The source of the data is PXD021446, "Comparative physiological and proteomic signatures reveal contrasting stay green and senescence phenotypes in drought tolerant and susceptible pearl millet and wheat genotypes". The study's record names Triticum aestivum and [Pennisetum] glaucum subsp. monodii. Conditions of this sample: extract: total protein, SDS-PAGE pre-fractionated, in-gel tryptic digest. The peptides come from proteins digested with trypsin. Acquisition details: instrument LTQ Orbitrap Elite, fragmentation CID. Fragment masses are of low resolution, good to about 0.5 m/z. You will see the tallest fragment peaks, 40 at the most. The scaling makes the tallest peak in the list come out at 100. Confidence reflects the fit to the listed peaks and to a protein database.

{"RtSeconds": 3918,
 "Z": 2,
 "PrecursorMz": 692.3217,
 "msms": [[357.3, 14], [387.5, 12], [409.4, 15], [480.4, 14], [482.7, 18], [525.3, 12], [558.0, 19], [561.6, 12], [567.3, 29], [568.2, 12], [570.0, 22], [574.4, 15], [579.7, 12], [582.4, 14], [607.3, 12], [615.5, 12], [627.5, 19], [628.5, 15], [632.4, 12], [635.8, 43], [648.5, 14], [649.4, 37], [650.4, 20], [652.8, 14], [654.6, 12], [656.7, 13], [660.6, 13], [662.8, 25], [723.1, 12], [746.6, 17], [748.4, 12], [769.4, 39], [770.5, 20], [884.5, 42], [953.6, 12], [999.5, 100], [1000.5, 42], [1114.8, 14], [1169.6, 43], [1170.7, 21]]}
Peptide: ITGIDDSDSAYAR
Confidence: 0.99
PTMs: none
Calculated monoisotopic mass: 1382.6314 Da
Precursor error: -1.8 ppm
Explained intensity: 52%
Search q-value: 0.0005
Explained peaks:
409.4 → y3 +YAR
480.4 → y4 +A
567.3 → y5 +S
769.4 → y7 +SD
884.5 → y8 +D
999.5 → y9 +D
1169.6 → y11 +GI
635.8 → y12^2+ +T
615.5 → b6
357.3 → a4
568.2 → y5 13C
770.5 → y7 13C
1000.5 → y9 13C
1170.7 → y11 13C